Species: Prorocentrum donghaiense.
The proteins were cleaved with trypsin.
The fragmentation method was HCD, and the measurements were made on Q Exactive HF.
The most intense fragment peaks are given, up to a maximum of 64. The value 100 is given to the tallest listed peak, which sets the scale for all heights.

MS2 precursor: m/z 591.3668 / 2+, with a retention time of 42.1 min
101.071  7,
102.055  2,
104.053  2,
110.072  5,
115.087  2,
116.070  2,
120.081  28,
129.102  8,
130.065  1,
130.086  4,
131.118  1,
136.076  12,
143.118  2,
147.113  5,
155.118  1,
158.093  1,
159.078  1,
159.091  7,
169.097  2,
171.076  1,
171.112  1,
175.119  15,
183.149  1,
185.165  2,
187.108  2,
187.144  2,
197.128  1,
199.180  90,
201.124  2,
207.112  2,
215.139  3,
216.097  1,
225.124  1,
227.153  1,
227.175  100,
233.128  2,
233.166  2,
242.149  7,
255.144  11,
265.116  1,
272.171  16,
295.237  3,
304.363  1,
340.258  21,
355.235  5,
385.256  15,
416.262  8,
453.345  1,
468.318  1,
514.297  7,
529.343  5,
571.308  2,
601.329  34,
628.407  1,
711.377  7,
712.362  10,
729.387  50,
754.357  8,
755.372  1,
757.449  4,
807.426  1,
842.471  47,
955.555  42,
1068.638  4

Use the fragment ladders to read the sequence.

The precursor is at m/z 591.3668, its charge is 2+, and its neutral mass is 1180.719 Da.

y series, C-terminal residue first, counted from water plus a proton (19.018):
y1 175.119: +156.101 = R
y2 272.171: +97.052 = P
y3 385.256: +113.085 = L/I
y4 514.297: +129.041 = E
y5 601.329: +87.032 = S
y6 729.387: +128.058 = Q
y7 842.471: +113.084 = L/I
y8 955.555: +113.084 = L/I
y9 1068.638: +113.083 = L/I
MH+ - last y ion: 113.09 = L/I

b ladder from the N-terminus, baseline proton = 1.007:
b2 227.175: +226.168 = possibly L/I + L/I
b3 340.258: +113.083 = L/I
b4 453.345: +113.087 = L/I

LLLLQSELPR matches; calculated mass 1180.718 Da. Note that the steps do not separate L from I.

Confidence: 0.99
Peaks accounted for: 101.071 -> immonium Q, 102.055 -> immonium E, 158.093 -> y1-NH3, 175.119 -> y1, 199.180 -> a2, 216.097 -> int QS, 227.175 -> b2, 242.149 -> int LQ, 255.144 -> y2-NH3, 272.171 -> y2, 340.258 -> b3, 355.235 -> int LLQ, 385.256 -> y3, 453.345 -> b4, 468.318 -> int LLLQ, 514.297 -> y4, 601.329 -> y5, 711.377 -> y6-H2O, 712.362 -> y6-NH3, 729.387 -> y6, 842.471 -> y7, 955.555 -> y8, 1068.638 -> y9